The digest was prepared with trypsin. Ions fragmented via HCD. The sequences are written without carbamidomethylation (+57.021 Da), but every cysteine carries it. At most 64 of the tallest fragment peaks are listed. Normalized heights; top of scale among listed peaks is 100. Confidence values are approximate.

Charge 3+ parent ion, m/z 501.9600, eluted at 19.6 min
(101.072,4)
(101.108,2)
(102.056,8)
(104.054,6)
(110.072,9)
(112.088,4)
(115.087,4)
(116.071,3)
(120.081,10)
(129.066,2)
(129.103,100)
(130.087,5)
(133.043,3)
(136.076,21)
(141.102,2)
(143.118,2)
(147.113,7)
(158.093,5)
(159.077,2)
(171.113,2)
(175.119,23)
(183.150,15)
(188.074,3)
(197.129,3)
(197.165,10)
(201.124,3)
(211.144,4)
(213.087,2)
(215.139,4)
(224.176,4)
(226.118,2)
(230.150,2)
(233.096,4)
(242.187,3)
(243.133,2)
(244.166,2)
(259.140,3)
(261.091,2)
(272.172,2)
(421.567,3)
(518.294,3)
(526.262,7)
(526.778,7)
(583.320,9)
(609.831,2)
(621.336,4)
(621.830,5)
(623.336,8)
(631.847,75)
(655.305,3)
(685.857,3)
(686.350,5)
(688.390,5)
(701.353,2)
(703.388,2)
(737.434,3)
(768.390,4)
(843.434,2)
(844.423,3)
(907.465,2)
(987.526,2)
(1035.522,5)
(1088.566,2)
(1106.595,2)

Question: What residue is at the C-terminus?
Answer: Arginine [R].

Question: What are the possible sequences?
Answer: KIPIQRLESYTR
ID confidence: 99%
Competing matches: none close

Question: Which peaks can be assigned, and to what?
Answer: 101.072: Imm-Q, 101.108: a(1), 102.056: Imm-E, 112.088: Imm-R-NH3, 136.076: Imm-Y, 158.093: y(1)-NH3, 175.119: y(1), 183.150: internal IP-CO, 211.144: internal IP, 215.139: internal LE-CO, 224.176: b(2)-H2O, 242.187: b(2), 243.133: internal LE, 259.140: y(2)-NH3, 421.567: y(10)(3+), 526.262: y(4), 526.778: y(8)(2+), 583.320: y(9)(2+), 623.336: y(10)-NH3(2+), 631.847: y(10)(2+), 655.305: y(5), 688.390: y(11)(2+), 737.434: internal PIQRLE, 768.390: y(6), 907.465: y(7)-NH3, 1035.522: y(8)-NH3